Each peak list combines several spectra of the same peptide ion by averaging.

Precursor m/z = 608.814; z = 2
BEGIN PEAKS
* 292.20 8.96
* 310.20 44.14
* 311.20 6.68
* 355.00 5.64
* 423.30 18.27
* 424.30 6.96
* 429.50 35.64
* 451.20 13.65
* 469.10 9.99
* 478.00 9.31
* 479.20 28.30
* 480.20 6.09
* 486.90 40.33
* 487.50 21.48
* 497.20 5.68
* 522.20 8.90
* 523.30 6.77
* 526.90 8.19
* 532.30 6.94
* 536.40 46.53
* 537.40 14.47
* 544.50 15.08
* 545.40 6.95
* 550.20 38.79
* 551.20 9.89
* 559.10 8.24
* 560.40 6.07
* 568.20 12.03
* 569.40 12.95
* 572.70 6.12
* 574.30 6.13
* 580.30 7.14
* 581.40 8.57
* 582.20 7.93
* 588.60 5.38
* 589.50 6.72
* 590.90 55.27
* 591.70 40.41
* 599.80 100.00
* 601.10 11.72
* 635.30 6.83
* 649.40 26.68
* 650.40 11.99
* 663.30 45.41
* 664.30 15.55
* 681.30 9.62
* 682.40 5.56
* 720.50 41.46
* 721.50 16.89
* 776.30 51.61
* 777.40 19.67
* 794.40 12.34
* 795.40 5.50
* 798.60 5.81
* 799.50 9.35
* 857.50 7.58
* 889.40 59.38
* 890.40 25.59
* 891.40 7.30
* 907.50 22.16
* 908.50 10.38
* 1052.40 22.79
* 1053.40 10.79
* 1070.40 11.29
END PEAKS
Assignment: EDDHAILIYK - 99%
Formula: C55H85N13O18; Calculated monoisotopic mass: 1215.6136 Da; Intensity explained: 71%; Protein match: DNA-binding transcriptional repressor YiaJ (yiaJ, P37671); Protein positions: 125-134; Taxon: Escherichia coli; Order not fixed by the main ion series: none
Peak identities:
BEGIN PEAKS
* 292.20 8.96 (y2-H2O)
* 310.20 44.14 (y2)
* 311.20 6.68 (unassigned)
* 355.00 5.64 (unassigned)
* 423.30 18.27 (y3)
* 424.30 6.96 (y3 M+1)
* 429.50 35.64 (y7^2)
* 451.20 13.65 (unassigned)
* 469.10 9.99 (a4)
* 478.00 9.31 (unassigned)
* 479.20 28.30 (b4-H2O)
* 480.20 6.09 (unassigned)
* 486.90 40.33 (y8^2)
* 487.50 21.48 (unassigned)
* 497.20 5.68 (b4)
* 522.20 8.90 (unassigned)
* 523.30 6.77 (unassigned)
* 526.90 8.19 (unassigned)
* 532.30 6.94 (unassigned)
* 536.40 46.53 (y4)
* 537.40 14.47 (y4 M+1)
* 544.50 15.08 (y9^2)
* 545.40 6.95 (unassigned)
* 550.20 38.79 (b5-H2O)
* 551.20 9.89 (b5-H2O M+1)
* 559.10 8.24 (unassigned)
* 560.40 6.07 (unassigned)
* 568.20 12.03 (b5)
* 569.40 12.95 (unassigned)
* 572.70 6.12 (unassigned)
* 574.30 6.13 (unassigned)
* 580.30 7.14 (unassigned)
* 581.40 8.57 (unassigned)
* 582.20 7.93 (unassigned)
* 588.60 5.38 (unassigned)
* 589.50 6.72 (unassigned)
* 590.90 55.27 (unassigned)
* 591.70 40.41 (unassigned)
* 599.80 100.00 (precursor-H2O^2)
* 601.10 11.72 (unassigned)
* 635.30 6.83 (unassigned)
* 649.40 26.68 (y5)
* 650.40 11.99 (y5 M+1)
* 663.30 45.41 (b6-H2O)
* 664.30 15.55 (b6-H2O M+1)
* 681.30 9.62 (b6)
* 682.40 5.56 (b6 M+1)
* 720.50 41.46 (y6)
* 721.50 16.89 (y6 M+1)
* 776.30 51.61 (b7-H2O)
* 777.40 19.67 (b7-H2O M+1)
* 794.40 12.34 (b7)
* 795.40 5.50 (b7 M+1)
* 798.60 5.81 (unassigned)
* 799.50 9.35 (unassigned)
* 857.50 7.58 (y7)
* 889.40 59.38 (b8-H2O)
* 890.40 25.59 (b8-H2O M+1)
* 891.40 7.30 (unassigned)
* 907.50 22.16 (b8)
* 908.50 10.38 (b8 M+1)
* 1052.40 22.79 (unassigned)
* 1053.40 10.79 (unassigned)
* 1070.40 11.29 (b9)
END PEAKS

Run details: Material from Escherichia coli was analysed. Fragmentation used: CID. The fragment scans are low resolution (about ±0.5 m/z).